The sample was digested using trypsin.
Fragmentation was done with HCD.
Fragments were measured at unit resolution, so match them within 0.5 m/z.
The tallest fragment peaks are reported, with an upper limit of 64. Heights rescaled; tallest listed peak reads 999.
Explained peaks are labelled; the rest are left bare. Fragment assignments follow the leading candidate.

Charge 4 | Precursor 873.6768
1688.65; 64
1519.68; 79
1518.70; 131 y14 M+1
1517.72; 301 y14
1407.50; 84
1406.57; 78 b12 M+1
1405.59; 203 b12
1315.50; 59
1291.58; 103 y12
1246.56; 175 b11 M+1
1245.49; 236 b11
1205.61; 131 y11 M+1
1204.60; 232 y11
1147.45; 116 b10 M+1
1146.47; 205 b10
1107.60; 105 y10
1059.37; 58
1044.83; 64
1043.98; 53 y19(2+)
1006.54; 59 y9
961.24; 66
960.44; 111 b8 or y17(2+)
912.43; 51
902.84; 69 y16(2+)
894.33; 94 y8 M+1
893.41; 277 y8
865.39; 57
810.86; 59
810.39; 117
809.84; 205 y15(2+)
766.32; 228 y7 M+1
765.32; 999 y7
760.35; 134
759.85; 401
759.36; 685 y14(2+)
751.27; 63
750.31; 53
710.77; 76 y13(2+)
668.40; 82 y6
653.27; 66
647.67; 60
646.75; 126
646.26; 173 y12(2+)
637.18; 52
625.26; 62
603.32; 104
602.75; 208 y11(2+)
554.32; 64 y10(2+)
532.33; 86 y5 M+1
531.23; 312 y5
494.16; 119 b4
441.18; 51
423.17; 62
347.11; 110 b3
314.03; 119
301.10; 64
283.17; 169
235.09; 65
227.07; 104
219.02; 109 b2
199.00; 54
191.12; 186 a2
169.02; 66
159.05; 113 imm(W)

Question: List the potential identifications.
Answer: AFQFVETHGEVC[+57.0215]PANWTPESPTIKPHPTASR (high)

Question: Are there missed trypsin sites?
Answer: Zero.